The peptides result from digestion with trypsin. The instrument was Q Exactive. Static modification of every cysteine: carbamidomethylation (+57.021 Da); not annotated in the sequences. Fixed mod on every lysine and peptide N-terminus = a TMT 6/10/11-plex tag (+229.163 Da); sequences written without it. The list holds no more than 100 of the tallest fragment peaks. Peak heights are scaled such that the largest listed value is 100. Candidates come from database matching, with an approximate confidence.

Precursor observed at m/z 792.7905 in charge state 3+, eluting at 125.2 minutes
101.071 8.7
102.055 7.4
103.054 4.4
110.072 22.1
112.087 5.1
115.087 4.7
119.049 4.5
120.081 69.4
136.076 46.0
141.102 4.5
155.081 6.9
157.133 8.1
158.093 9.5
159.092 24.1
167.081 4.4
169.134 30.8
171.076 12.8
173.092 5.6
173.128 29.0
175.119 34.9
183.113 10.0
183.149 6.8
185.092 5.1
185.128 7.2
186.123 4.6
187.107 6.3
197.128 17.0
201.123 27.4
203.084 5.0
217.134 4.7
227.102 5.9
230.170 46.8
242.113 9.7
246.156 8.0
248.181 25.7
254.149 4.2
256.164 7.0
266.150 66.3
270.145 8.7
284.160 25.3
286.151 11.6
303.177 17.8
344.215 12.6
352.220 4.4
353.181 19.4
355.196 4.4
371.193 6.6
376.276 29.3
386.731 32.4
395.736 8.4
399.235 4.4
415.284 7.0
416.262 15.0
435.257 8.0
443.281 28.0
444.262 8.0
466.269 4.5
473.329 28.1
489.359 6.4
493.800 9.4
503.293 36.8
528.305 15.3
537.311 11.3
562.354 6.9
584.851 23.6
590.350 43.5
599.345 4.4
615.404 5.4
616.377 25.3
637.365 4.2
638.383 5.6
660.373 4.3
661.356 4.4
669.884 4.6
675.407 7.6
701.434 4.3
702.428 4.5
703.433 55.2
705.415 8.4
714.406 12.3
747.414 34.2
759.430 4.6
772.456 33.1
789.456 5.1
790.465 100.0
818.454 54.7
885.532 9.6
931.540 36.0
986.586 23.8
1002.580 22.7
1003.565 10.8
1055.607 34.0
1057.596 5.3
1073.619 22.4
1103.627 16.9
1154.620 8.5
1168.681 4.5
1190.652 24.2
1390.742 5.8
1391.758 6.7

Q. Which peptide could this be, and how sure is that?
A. NVFISPVSISTALAMLSLGAR (confidence 99%)

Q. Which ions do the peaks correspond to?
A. 112.087 immonium R-NH3; 120.081 immonium F; 155.081 int. TA-H2O; 157.133 int. AL-CO; 158.093 y1-NH3; 167.081 int. SP-H2O; 169.134 int. PV-CO; 173.092 int. TA; 173.128 int. IS-CO; 175.119 y1; 183.113 int. IS-H2O; 185.092 int. SP; 185.128 int. AL; 187.107 int. VS; 197.128 int. PV; 201.123 int. IS; 203.084 int. AM; 230.170 tag ion; 246.156 y2; 256.164 int. ALA; 266.150 int. SPV-H2O; 284.160 int. SPV; 286.151 y3-NH3; 303.177 y3; 344.215 b1; 371.193 int. SPVS; 399.235 y4-NH3; 415.284 a2; 416.262 y4; 443.281 b2; 466.269 y9²⁺; 503.293 y5; 562.354 a3; 590.350 b3; 599.345 y6-NH3; 616.377 y6; 703.433 b4; 747.414 y7; 772.456 b5-H2O; 790.465 b5; 818.454 y8; 931.540 y9; 986.586 b7; 1002.580 y10; 1055.607 b8-H2O; 1073.619 b8; 1103.627 y11; 1190.652 y12

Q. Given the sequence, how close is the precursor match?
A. Theory gives m/z 792.7889; the error is then +2.0 ppm.